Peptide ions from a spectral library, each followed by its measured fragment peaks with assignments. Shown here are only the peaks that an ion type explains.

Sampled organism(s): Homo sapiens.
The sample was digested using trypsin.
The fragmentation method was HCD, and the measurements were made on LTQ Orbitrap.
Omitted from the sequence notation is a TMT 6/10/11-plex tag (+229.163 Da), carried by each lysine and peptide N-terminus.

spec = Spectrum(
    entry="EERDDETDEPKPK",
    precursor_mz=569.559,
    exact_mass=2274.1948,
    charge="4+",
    peak_list={217.082: (0.05, "internal TD"), 230.170: (0.81, "tag ion"), 322.682: (0.08, "b3++"), 331.219: (0.07, "a1"), 359.213: (0.12, "b1"), 376.276: (0.18, "y1"), 380.195: (0.18, "b4++"), 437.709: (0.73, "b5++"), 455.318: (0.12, "y2-H2O"), 464.323: (0.62, "y4++"), 473.329: (1.00, "y2"), 502.230: (0.10, "b6++"), 519.840: (0.16, "y5-H2O++"), 528.845: (0.27, "y5++"), 584.363: (0.06, "internal EPK"), 586.358: (0.10, "y6++"), 601.631: (0.07, "b11+++"), 610.268: (0.66, "b8++"), 636.881: (0.09, "y7++"), 639.669: (0.07, "y12+++"), 674.789: (0.18, "b9++"), 742.356: (0.08, "b4-NH3"), 857.384: (0.15, "b5-NH3"), 874.410: (0.05, "b5"), 986.430: (0.05, "b6-NH3"), 1219.528: (0.16, "b8"), 1348.568: (0.07, "b9")}
)
Certainty: confident

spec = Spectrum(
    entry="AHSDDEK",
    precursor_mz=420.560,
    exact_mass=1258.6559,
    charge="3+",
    peak_list={110.071: (1.00, "immonium H"), 175.072: (0.05, "internal SD-CO"), 185.056: (0.04, "internal SD-H2O"), 203.066: (0.11, "internal SD"), 219.637: (0.63, "b2++"), 230.170: (0.71, "tag ion"), 231.061: (0.02, "internal DD"), 244.158: (0.03, "y2-H2O++"), 254.147: (0.11, "b3-H2O++"), 263.153: (0.15, "b3++"), 273.213: (0.25, "a1"), 301.207: (0.60, "b1"), 311.661: (0.16, "b4-H2O++"), 318.093: (0.03, "internal SDD"), 320.666: (0.22, "b4++"), 369.174: (0.11, "b5-H2O++"), 376.276: (0.58, "y1"), 378.180: (0.14, "b5++"), 410.272: (0.18, "a2"), 438.266: (0.39, "b2"), 487.308: (0.16, "y2-H2O"), 505.319: (0.33, "y2"), 525.298: (0.03, "b3"), 602.335: (0.03, "y3-H2O"), 620.345: (0.23, "y3"), 640.324: (0.07, "b4"), 717.361: (0.02, "y4-H2O"), 735.369: (0.10, "y4"), 755.354: (0.07, "b5"), 804.394: (0.03, "y5-H2O"), 822.402: (0.07, "y5")}
)
Certainty: confident

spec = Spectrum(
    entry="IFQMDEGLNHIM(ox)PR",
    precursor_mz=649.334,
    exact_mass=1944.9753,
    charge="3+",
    peak_list={110.071: (0.98, "immonium H"), 120.081: (0.34, "immonium F"), 158.093: (0.05, "y1-NH3"), 175.119: (0.31, "y1"), 230.171: (1.00, "tag ion"), 255.146: (0.09, "y2-NH3"), 272.172: (0.14, "y2"), 315.260: (0.11, "a1"), 343.255: (0.28, "b1"), 355.209: (0.17, "y3-CH4SO"), 468.294: (0.18, "y4-CH4SO"), 490.324: (0.25, "b2"), 532.291: (0.07, "y4"), 590.387: (0.07, "a3"), 605.352: (0.15, "y5-CH4SO"), 618.382: (0.39, "b3"), 719.394: (0.20, "y6-CH4SO"), 749.423: (0.07, "b4"), 864.449: (0.23, "b5"), 889.500: (0.06, "y8-CH4SO"), 993.492: (0.07, "b6"), 1050.515: (0.12, "b7")}
)
Certainty: confident